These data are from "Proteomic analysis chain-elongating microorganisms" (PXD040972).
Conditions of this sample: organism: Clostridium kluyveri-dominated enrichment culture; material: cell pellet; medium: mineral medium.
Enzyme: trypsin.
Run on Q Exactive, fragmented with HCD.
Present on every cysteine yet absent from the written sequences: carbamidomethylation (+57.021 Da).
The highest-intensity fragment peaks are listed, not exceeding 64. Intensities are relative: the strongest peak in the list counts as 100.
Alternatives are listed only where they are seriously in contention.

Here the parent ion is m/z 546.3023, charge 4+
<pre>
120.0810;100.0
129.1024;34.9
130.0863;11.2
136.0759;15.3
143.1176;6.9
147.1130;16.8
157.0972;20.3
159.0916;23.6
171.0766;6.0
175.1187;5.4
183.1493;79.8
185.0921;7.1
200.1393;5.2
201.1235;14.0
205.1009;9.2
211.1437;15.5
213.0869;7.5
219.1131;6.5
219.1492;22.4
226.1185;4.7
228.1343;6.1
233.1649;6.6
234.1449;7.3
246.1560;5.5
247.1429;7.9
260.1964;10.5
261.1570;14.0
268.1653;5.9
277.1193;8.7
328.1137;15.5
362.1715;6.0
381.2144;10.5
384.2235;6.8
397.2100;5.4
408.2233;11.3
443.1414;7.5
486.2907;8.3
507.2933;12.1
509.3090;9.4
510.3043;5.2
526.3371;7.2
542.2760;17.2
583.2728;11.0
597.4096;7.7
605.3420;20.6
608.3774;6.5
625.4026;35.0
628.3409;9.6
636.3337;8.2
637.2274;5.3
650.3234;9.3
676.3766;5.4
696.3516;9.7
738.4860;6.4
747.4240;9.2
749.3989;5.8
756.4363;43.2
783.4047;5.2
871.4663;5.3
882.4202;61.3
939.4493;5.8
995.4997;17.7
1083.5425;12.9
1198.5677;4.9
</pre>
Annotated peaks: y1+ +K 147.11, y6+ 756.44, y7+ +D 871.47, y9+ +PD 1083.54, y9++ 542.28, y10+ +D 1198.57, b5+ 526.34, b6+ +V 625.40, b7+ +I 738.49, y1-H2O+ 129.10, y1-NH3+ 130.09, y3-NH3++ 200.14, b5-NH3+ 509.31, b6-NH3+ 608.38, a6+ 597.41, int DPD 328.11, int FVD 362.17, int GINV 384.22, int DPDD 443.14, immonium F 120.08
Proposed sequence: KLGINVIFVDPDDPENIRK [90%]
Chemical formula: C98H160N26O30 | Calculated monoisotopic mass: 2181.1794 Da | Error: +0.3 ppm | Share of listed intensity explained: 39% | Backbone bonds with an ion: 8 of 18 | Measured neutral mass: 2181.180 Da | Order taken from the database: K1-N5, F8-V9, P11-D12, P14-R18